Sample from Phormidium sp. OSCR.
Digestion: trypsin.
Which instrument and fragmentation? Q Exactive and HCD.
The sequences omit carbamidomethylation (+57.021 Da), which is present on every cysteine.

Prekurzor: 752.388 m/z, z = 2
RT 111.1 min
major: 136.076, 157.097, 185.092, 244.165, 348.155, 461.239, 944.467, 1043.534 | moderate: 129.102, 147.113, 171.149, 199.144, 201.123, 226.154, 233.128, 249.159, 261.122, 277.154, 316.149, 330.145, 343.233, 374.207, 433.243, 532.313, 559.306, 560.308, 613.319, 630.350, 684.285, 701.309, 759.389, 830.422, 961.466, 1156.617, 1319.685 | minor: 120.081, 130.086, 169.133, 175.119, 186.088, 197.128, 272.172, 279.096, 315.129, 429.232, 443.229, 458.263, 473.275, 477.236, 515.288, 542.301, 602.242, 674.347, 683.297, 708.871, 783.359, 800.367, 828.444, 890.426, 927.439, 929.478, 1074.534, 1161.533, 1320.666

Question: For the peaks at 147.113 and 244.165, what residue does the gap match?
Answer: The gap amounts to 97.052; the matching residue is proline (P) at residue mass 97.053.

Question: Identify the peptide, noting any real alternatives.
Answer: SPYLVNAEATDVPK (99%)

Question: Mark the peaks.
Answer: 129.102 [y1-H2O], 130.086 [y1-NH3], 136.076 [imm(Y)], 147.113 [y1], 157.097 [a2], 169.133 [VP-CO internal], 185.092 [b2], 186.088 [NA internal], 197.128 [VP internal], 226.154 [y2-H2O], 233.128 [PY-CO internal], 244.165 [y2], 249.159 [YL-CO internal], 261.122 [PY internal], 277.154 [YL internal], 315.129 [NAE internal], 316.149 [TDV internal], 330.145 [b3-H2O], 343.233 [y3], 348.155 [b3], 374.207 [PYL internal], 433.243 [a4], 443.229 [b4-H2O], 458.263 [y4], 461.239 [b4], 473.275 [PYLV internal], 532.313 [a5], 542.301 [b5-H2O], 559.306 [y5], 560.308 [b5], 613.319 [y6-NH3], 630.350 [y6], 674.347 [b6], 708.871 [y13 2+], 759.389 [y7], 830.422 [y8], 944.467 [y9], 1043.534 [y10], 1156.617 [y11], 1161.533 [b11], 1319.685 [y12]

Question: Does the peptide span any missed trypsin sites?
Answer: No missed sites.

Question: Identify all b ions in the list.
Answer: b2, b3, b4, b5, b6 and b11.

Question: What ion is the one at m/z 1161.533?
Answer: m/z 1161.533 represents b11, namely the first 11 residues (SPYLVNAEATD), charge 1+.